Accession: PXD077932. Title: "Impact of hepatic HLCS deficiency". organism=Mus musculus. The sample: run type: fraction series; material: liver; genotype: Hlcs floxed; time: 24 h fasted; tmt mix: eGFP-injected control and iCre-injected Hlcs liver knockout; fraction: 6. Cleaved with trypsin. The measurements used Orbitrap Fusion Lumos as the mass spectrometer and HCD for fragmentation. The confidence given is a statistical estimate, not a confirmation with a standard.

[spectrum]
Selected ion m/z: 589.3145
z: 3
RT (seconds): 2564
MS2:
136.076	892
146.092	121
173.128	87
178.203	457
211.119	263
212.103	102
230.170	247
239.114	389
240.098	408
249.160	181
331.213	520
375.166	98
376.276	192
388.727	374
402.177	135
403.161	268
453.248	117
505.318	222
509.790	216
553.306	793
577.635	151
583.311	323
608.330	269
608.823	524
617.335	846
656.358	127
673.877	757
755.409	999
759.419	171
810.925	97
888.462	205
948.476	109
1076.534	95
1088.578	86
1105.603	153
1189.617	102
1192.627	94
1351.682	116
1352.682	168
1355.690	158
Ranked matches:
* QQYLQSIEDREK[+229.1629]: 0.99
Formula: C73[13C]4H125N20[15N]O26
Monoisotopic mass: 1764.9209 Da
Share of listed intensity explained: 79%
Bonds covered: 10 of 11
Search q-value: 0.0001
Source protein: Succinate dehydrogenase [ubiquinone] iron-sulfur subunit, mitochondrial (Sdhb, Q9CQA3)
Protein's organism: Mus musculus
Observed mass: 1764.922 Da
Stretches of unproven order: none
Identified fragments:
mz,ion
136.08,Y immonium
230.17,intact tag
239.11,b2-H2O
240.10,b2-NH3
331.21,y3 2+
376.28,y1
388.73,y4 2+
402.18,b3-H2O
403.16,b3-NH3
453.25,y5 2+
505.32,y2
509.79,y6 2+
553.31,y7 2+
583.31,precursor-H2O 3+
608.33,y8-H2O 2+
608.82,y8-NH3 2+
617.34,y8 2+
673.88,y9 2+
755.41,y10 2+
759.42,y4-NH3
810.93,y11-NH3 2+
888.46,y5-NH3
1088.58,y7-NH3
1105.60,y7